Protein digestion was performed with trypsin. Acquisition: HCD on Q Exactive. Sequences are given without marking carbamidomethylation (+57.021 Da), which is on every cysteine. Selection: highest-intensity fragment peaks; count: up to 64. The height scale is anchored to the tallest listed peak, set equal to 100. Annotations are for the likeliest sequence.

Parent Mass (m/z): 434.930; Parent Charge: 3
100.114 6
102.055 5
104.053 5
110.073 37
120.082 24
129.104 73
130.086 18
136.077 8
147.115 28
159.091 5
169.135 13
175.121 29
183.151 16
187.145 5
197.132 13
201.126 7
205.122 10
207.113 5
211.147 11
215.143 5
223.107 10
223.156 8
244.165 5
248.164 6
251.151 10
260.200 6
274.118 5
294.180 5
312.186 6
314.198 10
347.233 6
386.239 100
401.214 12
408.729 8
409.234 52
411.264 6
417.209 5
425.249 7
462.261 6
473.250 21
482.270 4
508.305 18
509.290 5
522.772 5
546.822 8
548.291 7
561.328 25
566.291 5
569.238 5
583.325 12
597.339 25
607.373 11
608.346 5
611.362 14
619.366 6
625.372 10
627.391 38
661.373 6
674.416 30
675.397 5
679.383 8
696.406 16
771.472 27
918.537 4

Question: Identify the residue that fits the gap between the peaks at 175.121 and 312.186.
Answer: Subtraction gives 137.065, which matches the residue mass of histidine (H) (137.059).

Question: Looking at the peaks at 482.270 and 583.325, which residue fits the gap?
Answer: A residue mass of 101.048, that of threonine (T), matches the observed gap of 101.055.

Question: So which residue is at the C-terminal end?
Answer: Residue: arginine (R).

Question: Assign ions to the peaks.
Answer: 409.23: y3, 110.07: H immonium, 175.12: y1, 508.31: y4, 696.41: b7, 197.13: b2, 169.14: a2, 583.33: b6, 607.37: y5, 205.12: y3^2, 312.19: y2, 411.26: y7^2, 482.27: b5

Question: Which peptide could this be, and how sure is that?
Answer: VPSTPTLVVPHR (almost certain, 99%)

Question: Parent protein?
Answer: Nucleoprotein TPR (TPR, P12270), residues 2134 to 2145.